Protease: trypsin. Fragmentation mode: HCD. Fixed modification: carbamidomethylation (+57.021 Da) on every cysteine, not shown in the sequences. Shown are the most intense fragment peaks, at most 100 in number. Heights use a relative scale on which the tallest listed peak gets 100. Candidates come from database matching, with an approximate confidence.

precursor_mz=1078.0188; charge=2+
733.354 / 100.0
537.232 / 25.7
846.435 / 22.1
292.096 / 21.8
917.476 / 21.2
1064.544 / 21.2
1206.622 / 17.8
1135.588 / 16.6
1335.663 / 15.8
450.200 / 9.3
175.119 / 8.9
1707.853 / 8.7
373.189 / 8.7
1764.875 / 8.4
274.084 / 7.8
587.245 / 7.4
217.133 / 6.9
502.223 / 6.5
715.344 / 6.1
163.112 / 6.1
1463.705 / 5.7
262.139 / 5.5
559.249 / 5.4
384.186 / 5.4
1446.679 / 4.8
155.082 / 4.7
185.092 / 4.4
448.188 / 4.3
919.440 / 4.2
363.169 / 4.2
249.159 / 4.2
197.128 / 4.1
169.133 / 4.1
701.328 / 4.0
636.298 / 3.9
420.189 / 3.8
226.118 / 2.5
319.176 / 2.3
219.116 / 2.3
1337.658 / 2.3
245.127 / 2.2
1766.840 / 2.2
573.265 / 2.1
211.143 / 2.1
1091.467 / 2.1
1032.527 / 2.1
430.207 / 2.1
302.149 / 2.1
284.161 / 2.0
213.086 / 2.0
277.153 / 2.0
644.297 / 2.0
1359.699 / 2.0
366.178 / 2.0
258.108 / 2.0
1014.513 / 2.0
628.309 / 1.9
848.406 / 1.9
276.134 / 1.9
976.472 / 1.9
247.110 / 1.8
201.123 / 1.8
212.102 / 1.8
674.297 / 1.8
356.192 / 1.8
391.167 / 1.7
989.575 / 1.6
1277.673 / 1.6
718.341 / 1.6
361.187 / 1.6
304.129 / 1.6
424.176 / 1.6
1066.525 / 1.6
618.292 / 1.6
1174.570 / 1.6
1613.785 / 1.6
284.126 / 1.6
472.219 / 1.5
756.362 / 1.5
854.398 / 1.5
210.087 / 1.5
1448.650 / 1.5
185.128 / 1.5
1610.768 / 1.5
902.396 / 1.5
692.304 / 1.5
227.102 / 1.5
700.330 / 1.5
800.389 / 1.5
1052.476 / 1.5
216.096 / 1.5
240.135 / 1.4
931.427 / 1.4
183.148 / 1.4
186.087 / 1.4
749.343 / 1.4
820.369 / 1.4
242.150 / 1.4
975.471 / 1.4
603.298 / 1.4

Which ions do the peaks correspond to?
155.082: internal-GP
169.133: internal-PV-CO
183.148: internal-LP-CO
185.128: internal-AL
197.128: internal-PV
211.143: internal-LP
217.133: internal-PF-CO
219.116: internal-M(+15.99)V-CO
245.127: internal-PF
247.110: internal-M(+15.99)V
258.108: internal-QE
262.139: y2
274.084: b3-H2O
276.134: internal-FQ
284.161: internal-PVS
292.096: b3
302.149: internal-GPF
361.187: internal-AAFA
363.169: a4
373.189: internal-PFQ
384.186: b5-CH4SO
391.167: b4
420.189: a5
430.207: internal-GPFQ
448.188: b5
450.200: y4
472.219: internal-PVSGM
537.232: y5
573.265: internal-PFQEA
587.245: internal-PVSGMD
618.292: y6-H2O
628.309: b7-CH4SO
636.298: y6
674.297: b7-H2O
692.304: b7
715.344: y7-H2O
733.354: y7
756.362: b8-CH4SO
820.369: b8
846.435: y8
917.476: y9
1064.544: y10
1091.467: b11
1135.588: y11
1206.622: y12
1335.663: y13
1446.679: y14-NH3
1463.705: y14
1610.768: y15
1707.853: y16
1764.875: y17

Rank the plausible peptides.
GSM(+15.99)VGPFQEAAFALPVSGMDK [0.99]

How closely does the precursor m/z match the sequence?
The m/z should be 1078.0136 in theory, so the error is +4.9 ppm.

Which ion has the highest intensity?
m/z: 733.354 | Ion: y7 | Description: the last 7 residues (PVSGMDK), charge 1+

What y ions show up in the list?
y2, y4, y5, y6, y7, y8, y9, y10, y11, y12, y13, y14, y15, y16 and y17.